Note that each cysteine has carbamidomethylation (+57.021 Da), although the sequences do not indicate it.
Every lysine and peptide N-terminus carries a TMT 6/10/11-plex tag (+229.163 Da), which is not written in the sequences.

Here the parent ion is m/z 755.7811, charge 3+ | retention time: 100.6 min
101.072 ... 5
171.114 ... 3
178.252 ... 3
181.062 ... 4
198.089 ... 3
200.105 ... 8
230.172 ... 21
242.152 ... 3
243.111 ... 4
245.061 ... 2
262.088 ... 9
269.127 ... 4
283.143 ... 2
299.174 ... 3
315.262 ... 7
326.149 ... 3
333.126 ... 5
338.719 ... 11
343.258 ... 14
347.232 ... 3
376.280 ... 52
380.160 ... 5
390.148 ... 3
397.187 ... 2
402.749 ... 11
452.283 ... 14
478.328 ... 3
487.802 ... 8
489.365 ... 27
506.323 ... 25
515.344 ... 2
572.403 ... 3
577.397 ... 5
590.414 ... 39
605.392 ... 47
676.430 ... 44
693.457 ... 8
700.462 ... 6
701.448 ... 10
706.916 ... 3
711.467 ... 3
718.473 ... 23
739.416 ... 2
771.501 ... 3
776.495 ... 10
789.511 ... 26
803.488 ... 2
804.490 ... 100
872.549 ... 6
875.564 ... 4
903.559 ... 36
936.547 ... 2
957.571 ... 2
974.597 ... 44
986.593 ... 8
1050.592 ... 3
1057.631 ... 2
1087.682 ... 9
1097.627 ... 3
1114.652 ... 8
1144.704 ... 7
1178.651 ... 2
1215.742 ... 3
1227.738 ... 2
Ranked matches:
1. IYVAQVALGANM[+15.9949]AQTIK | firm
Modifications: oxidation on M12
Calculated monoisotopic mass: 2264.2968 Da
Matched intensity: 87%
Cleavages seen: 16 of 16
Protein match: Pyruvate:ferredoxin oxidoreductase (Dhaf_0054, B8FY18)
Protein positions: 1039-1055
Protein's organism: Desulfitobacterium hafniense
Cleavage: one end was not made by the enzyme
Marked peaks: 804.49 b5, 376.28 y1, 605.39 b3, 676.43 b4, 974.60 b7, 590.41 y3, 903.56 b6, 489.37 y2, 789.51 y5, 506.32 b2, 718.47 y4, 230.17 whole tag, 343.26 b1, 776.50 a5, 701.45 y4-17, 1087.68 b8, 262.09 internal NM[+15.9949], 1114.65 y9-64, 986.59 y7-64, 200.11 internal AQ, 315.26 a1, 1144.70 b9, 872.55 y6-64, 700.46 y4-18, 577.40 a3, 101.07 Imm-Q, 333.13 internal ANM[+15.9949], 875.56 a6, 243.11 internal GAN, 171.11 internal VA, 242.15 internal ALG, 390.15 internal GANM[+15.9949], 1050.59 y7, 771.50 y5-18, 1215.74 b10, 572.40 y3-18, 299.17 internal VAQ, 478.33 a2, 1178.65 y9, 1227.74 y10-64, 1057.63 y8-64, 957.57 b7-17, 936.55 y6

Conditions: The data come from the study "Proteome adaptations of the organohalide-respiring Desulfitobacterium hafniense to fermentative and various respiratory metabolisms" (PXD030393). The biological source of the sample is Desulfitobacterium hafniense DCB-2. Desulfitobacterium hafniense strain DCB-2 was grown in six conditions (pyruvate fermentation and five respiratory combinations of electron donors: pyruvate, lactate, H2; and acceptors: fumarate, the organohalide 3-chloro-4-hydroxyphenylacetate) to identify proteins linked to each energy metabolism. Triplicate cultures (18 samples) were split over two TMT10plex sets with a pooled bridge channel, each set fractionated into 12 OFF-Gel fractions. Sample details: strain: DCB-2; material: cells; extract: OFF-Gel peptide fraction; fraction: 12. Proteins were cut into peptides with trypsin. The instrument in this experiment was Orbitrap Fusion Lumos; ions were fragmented by HCD.